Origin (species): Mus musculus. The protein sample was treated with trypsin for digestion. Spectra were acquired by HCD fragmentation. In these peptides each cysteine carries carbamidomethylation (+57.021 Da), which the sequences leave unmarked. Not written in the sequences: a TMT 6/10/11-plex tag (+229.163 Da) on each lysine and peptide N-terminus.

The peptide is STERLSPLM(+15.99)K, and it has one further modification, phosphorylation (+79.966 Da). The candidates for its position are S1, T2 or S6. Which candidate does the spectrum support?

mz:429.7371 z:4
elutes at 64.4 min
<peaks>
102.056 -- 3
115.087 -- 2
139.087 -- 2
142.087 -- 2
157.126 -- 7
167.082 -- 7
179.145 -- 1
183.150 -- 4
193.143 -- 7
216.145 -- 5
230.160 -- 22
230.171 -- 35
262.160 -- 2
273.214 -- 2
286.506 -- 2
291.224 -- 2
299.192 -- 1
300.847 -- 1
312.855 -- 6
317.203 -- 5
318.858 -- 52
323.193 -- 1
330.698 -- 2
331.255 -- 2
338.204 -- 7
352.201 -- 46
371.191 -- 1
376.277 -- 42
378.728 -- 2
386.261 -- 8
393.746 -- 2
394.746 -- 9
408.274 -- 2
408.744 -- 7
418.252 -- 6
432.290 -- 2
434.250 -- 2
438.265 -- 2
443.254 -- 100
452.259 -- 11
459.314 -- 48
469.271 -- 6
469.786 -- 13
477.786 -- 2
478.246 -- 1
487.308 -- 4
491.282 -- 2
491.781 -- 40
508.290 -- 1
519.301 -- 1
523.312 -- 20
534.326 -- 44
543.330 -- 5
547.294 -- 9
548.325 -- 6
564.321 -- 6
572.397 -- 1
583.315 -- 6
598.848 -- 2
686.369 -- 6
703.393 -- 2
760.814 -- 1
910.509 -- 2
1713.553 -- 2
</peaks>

Ion(s) b4(2+) at 352.201, b5(2+) at 408.744 and b3 at 547.294: match for S6, no match for T2. ion(s): b4(2+) at 352.201, b5(2+) at 408.744 and b3 at 547.294 | fits: S6 | does not fit: S1. The modification resides on S6; written in full, STERLS(+79.97)PLM(+15.99)K.

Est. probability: 0.99
Marked peaks: 102.056 -> immonium E; 230.160 -> y2-64(2+); 230.171 -> intact tag; 262.160 -> y2(2+); 317.203 -> b1; 352.201 -> b4(2+); 376.277 -> y1; 408.744 -> b5(2+); 418.252 -> b2; 443.254 -> b6-98(2+); 459.314 -> y2-64; 491.781 -> b7-98(2+); 519.301 -> a3; 523.312 -> y2; 547.294 -> b3; 548.325 -> b8-98(2+); 572.397 -> y3-64; 686.369 -> b4-17; 703.393 -> b4